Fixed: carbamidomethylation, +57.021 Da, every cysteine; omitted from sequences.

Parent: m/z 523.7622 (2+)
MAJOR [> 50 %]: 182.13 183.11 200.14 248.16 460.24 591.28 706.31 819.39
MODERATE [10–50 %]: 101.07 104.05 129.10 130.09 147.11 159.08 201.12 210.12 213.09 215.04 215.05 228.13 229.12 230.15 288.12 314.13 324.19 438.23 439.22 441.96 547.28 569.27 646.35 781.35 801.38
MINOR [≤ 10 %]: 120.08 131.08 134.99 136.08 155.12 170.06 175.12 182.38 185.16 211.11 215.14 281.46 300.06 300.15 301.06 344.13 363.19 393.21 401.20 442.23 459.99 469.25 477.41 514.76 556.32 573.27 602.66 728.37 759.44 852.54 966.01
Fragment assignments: 101.07 -> a1; 104.05 -> imm. M; 129.10 -> y1-H2O; 130.09 -> y1-NH3; 147.11 -> y1; 200.14 -> a2; 201.12 -> int. LD-CO; 210.12 -> b2-H2O; 211.11 -> b2-NH3; 213.09 -> int. PD; 228.13 -> b2; 229.12 -> int. LD; 230.15 -> y2-H2O; 248.16 -> y2; 314.13 -> int. PDT; 324.19 -> b3-NH3; 344.13 -> int. DMP; 363.19 -> y3; 438.23 -> b4-H2O; 439.22 -> b4-NH3; 442.23 -> y4-H2O; 460.24 -> y4; 514.76 -> precursor-H2O^2; 569.27 -> b5-H2O; 573.27 -> y5-H2O; 591.28 -> y5; 706.31 -> y6; 781.35 -> b7-H2O; 801.38 -> y7-H2O; 819.39 -> y7
Candidate: QVLDMPDTK
Chance of being right: 99%
Elemental formula: C44H75N11O16S
Error: -1.5 ppm
Explained intensity: 65%
Bonds covered: 7 of 8
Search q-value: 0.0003
From protein: Sll1762 protein (sll1762, P73643)
Protein positions: 287-295

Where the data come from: Organism(s): Synechocystis sp. PCC 6803. Experimental condition: strain: PCC 6803; material: cells; genotype: wild type with plasmid pVZ322S expressing Slr1079-3xFLAG; treatment: bait: Slr1079-3xFLAG; time: 24 h after rhamnose induction; medium: CD medium (high-density cultivation); extract: anti-FLAG co-immunoprecipitation eluate. Protease for the digest: trypsin. Acquisition was done on Q Exactive HF. Fragment peaks have been charge-reduced to 1+ wherever their charge could be determined.